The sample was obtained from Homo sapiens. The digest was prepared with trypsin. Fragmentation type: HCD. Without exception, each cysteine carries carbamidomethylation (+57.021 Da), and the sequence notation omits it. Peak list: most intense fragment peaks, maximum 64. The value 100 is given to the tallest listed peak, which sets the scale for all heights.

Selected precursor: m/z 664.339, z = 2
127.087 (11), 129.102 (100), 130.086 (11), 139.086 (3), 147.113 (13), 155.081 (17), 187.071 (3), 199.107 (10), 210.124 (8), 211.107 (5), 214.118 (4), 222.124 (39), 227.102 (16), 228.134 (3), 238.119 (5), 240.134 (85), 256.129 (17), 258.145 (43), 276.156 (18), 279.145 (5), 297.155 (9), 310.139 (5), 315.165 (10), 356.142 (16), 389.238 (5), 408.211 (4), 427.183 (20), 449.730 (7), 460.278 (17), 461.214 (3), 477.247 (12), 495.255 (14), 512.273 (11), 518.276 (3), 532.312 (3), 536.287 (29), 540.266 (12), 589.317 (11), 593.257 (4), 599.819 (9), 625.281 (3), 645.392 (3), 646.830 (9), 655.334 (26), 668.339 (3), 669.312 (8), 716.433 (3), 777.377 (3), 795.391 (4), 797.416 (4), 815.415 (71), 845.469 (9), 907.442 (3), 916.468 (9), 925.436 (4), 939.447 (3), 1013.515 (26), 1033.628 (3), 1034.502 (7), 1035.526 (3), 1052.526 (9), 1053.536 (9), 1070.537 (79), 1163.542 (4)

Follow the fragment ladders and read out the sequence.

The 2+ precursor at m/z 664.339 corresponds to a neutral mass of 1326.663 Da.

The y ions, taken from the C-terminus, build up from water plus a proton (19.018):
y1 147.113: +128.095 = K
y2 276.156: +129.043 = a gap consistent with E
y3 389.238: +113.082 = L/I
y4 460.278: +71.040 = A
y5 589.317: +129.039 = E
y7 815.415: +226.098 = a gap, perhaps E + P
y8 916.468: +101.053 = T
y9 1013.515: +97.047 = P
y10 1070.537: +57.022 = G
From the last y ion up to MH+: 257.13 = a gap, perhaps A + W, or E + K, or R + T

b ladder from the N-terminus, baseline proton = 1.007:
b2 258.145: +257.138 = a gap, perhaps E + K, or R + T
b3 315.165: +57.020 = G
b? 939.447: +624.282 = a gap (residues unknown)
b? 1052.526: +113.079 = L/I
Step from the last b ion to MH+ less water: 257.13 = a gap, perhaps A + W, or E + K, or R + T

Reading, N- to C-terminus: (257.138 Da)GPT(226.098 Da)EAL(129.043 Da)K (unresolved stretches are given as masses). Any L could be I.

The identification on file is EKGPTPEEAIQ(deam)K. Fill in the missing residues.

257.138 = EK (calculated 257.138)
226.098 = PE (calculated 226.095)
129.043 = Q(deam) (calculated 129.043)
The whole peptide comes to 1326.667 Da, against 1326.663 measured.

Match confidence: 99%
Peak assignments: 129.102 y1-H2O, 240.134 b2-H2O, 1070.537 y10, 815.415 y7, 258.145 b2, 655.334 precursor-H2O^2+, 1013.515 y9, 427.183 int. PEEA, 276.156 y2, 460.278 y4, 256.129 int. GPT, 155.081 int. GP, 227.102 int. PE, 356.142 int. PEE, 495.255 b5-H2O, 147.113 y1, 540.266 int. PEEAI, 127.087 int. GP-CO, 130.086 y1-NH3, 589.317 y5, 315.165 b3, 199.107 int. PT, 1053.536 b10 isotope, 599.819 y11^2+, 297.155 b3-H2O, 916.468 y8, 1052.526 b10, 669.312 int. PEEAIQ(deam), 449.730 y8-H2O^2+, 238.119 int. GPT-H2O, 389.238 y3, 408.211 y7^2+, 939.447 b9, 461.214 b9-H2O^2+, 625.281 int. PTPEEA